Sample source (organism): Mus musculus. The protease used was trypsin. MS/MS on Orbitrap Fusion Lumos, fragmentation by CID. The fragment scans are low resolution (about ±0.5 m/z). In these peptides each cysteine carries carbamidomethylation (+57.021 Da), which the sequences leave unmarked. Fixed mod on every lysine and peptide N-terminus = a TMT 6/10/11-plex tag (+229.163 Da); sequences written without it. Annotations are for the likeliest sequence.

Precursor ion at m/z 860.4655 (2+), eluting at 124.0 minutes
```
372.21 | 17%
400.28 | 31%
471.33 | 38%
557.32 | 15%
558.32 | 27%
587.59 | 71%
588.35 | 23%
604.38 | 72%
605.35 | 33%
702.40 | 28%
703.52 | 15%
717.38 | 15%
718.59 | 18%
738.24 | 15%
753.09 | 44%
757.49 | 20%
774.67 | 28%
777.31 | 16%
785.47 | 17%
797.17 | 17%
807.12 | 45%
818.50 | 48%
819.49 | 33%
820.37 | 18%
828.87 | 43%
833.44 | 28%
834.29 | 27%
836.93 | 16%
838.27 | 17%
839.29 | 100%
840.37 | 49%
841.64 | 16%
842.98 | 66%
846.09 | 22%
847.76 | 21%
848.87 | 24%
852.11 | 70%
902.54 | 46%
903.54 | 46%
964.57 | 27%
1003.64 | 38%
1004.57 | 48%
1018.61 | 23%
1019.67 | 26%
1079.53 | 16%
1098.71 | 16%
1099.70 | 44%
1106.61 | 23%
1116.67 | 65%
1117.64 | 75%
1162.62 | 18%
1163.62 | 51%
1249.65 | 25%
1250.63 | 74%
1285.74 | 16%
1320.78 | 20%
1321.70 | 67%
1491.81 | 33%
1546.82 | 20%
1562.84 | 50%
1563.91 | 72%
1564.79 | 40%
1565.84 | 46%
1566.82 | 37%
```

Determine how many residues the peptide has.
A total of 15 residues.

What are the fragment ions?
{"y5": 604.38, "y7 +TL": 818.50, "y9 +AE": 1018.61, "y11 +GS": 1162.62, "y12 +S": 1249.65, "y13 +A": 1320.78, "b2 +GL": 400.28, "b3 +A": 471.33, "b4 +S": 558.32, "b6 +GS": 702.40, "b8 +AE": 902.54, "b9 +T": 1003.64, "b10 +L": 1116.67, "b10-H2O": 1098.71, "a2": 372.21, "y6 or y14^2": 717.38, "y5 M+1": 605.35, "b6 M+1": 703.52, "y7 M+1": 819.49}

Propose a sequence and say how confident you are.
GLASGSAETLPANFR (99%)